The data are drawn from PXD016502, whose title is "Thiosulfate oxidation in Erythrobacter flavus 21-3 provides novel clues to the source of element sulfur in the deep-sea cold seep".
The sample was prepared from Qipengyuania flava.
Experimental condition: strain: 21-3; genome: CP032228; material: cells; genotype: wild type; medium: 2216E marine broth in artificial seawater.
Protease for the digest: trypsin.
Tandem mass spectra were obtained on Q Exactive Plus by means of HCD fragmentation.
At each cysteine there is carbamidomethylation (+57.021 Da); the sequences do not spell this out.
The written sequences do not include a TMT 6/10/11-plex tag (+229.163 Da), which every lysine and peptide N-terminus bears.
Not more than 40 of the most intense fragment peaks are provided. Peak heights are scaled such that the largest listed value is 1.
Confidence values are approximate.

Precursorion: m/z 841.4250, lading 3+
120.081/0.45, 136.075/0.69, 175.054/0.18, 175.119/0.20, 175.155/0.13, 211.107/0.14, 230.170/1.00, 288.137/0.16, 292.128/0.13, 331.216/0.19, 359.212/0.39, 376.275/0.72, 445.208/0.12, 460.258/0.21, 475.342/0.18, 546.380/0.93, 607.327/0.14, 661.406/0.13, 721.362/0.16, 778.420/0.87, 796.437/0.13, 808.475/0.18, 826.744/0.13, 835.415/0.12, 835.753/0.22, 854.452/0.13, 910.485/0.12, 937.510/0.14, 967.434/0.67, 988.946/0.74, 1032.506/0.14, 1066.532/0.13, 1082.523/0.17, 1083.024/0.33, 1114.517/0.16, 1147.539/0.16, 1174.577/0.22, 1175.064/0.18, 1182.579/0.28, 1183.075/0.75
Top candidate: ETFGGMDFVSREEFDAVK (prob. 0.99)
Elemental formula: C107[13C]8H174N24[15N]2O35S | Monoisotopic mass: 2521.2565 Da | Error: -1.3 ppm | Explained intensity: 65% | Backbone bonds with an ion: 11 of 17 | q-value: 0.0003 | Measured neutral mass: 2521.253 Da | Order taken from the database: M6-D7, F8-E12
Ion assignments:
immonium F 120.08
intact tag 230.17
a1 331.22
b1 359.21
y1 376.28
b2 460.26
y2 475.34
y3 546.38
b3 607.33
y4 661.41
b5 721.36
y11^2+ 778.42
y5 808.48
p-H2O^3+ 835.42
p-NH3^3+ 835.75
y6 937.51
b7 967.43
b15^2+ 988.95
y17^2+ 1082.52
y17^2+ iso1 1083.02